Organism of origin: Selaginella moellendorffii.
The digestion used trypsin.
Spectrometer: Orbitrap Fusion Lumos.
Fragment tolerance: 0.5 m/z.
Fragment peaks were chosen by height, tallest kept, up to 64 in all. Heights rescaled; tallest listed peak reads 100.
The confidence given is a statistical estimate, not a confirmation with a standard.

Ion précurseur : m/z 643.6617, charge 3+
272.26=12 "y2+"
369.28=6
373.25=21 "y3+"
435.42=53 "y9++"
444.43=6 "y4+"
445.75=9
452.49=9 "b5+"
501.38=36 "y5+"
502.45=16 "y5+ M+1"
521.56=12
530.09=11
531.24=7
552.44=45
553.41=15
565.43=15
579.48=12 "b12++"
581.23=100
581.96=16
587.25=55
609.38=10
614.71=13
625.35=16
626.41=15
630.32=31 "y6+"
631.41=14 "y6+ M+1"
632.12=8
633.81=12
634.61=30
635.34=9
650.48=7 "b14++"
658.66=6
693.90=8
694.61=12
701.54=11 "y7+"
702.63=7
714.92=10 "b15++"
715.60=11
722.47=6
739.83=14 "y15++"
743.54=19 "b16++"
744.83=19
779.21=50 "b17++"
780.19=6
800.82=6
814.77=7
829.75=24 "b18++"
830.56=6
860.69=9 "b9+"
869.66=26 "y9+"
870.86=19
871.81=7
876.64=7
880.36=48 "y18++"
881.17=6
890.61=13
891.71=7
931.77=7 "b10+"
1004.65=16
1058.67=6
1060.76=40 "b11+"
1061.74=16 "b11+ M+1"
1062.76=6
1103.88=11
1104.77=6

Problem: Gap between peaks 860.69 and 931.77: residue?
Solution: The gap comes to 71.08. The residue that fits is alanine (A), residue mass 71.04.

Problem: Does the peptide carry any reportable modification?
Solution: No reportable modification.

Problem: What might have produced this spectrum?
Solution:
#1 AVPALTSGYAEPAAEGATPR [firm]

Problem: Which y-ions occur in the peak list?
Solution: y2, y3, y4, y5, y6, y7, y9, y15 and y18.